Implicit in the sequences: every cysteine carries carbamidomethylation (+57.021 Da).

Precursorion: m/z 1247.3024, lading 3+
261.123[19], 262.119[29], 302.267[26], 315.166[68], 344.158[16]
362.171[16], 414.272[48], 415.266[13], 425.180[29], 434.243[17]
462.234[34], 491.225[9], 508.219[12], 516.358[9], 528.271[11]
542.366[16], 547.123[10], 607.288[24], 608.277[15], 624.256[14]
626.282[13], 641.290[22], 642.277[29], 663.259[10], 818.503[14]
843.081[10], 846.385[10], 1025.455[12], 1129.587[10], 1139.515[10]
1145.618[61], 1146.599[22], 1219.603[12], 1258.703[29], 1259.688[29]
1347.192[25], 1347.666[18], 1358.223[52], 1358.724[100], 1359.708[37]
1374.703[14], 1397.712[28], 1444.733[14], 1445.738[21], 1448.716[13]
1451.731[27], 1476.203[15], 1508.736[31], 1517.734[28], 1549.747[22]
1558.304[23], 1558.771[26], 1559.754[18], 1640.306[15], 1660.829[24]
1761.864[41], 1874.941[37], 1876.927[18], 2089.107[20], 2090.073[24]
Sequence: TVNFYVN(+0.98)GEPTLTDVTLITSEADLPDDLYKPGLK, 75%; or anything else, 25%
Annotated peaks:
261.123[19] (none), 262.119[29] (none), 302.267[26] (none), 315.166[68] (b(3)+), 344.158[16] (none)
362.171[16] (none), 414.272[48] (y(4)+), 415.266[13] (none), 425.180[29] (internal-NFY), 434.243[17] (none)
462.234[34] (b(4)+), 491.225[9] (none), 508.219[12] (none), 516.358[9] (none), 528.271[11] (none)
542.366[16] (y(5)+), 547.123[10] (none), 607.288[24] (b(5)-H2O+), 608.277[15] (b(5)-NH3+), 624.256[14] (none)
626.282[13] (none), 641.290[22] (none), 642.277[29] (none), 663.259[10] (none), 818.503[14] (y(7)+)
843.081[10] (none), 846.385[10] (none), 1025.455[12] (b(9)+), 1129.587[10] (none), 1139.515[10] (none)
1145.618[61] (y(10)+), 1146.599[22] (none), 1219.603[12] (none), 1258.703[29] (y(11)+), 1259.688[29] (none)
1347.192[25] (none), 1347.666[18] (none), 1358.223[52] (y(25)++), 1358.724[100] (y(25)++ iso1), 1359.708[37] (none)
1374.703[14] (none), 1397.712[28] (none), 1444.733[14] (none), 1445.738[21] (none), 1448.716[13] (none)
1451.731[27] (none), 1476.203[15] (none), 1508.736[31] (y(28)++), 1517.734[28] (none), 1549.747[22] (none)
1558.304[23] (y(29)++), 1558.771[26] (none), 1559.754[18] (none), 1640.306[15] (none), 1660.829[24] (y(15)+)
1761.864[41] (y(16)+), 1874.941[37] (y(17)+), 1876.927[18] (none), 2089.107[20] (y(19)+), 2090.073[24] (none)

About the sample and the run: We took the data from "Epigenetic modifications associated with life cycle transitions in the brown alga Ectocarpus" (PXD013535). The sample originates from Ectocarpus siliculosus. Conditions of this sample: strain: Ec32; material: histones from isolated nuclei; extract: acid-extracted histones, SDS-PAGE gel band, protease digest. Enzyme: trypsin. Precursors were fragmented using HCD; instrument: Q Exactive HF-X.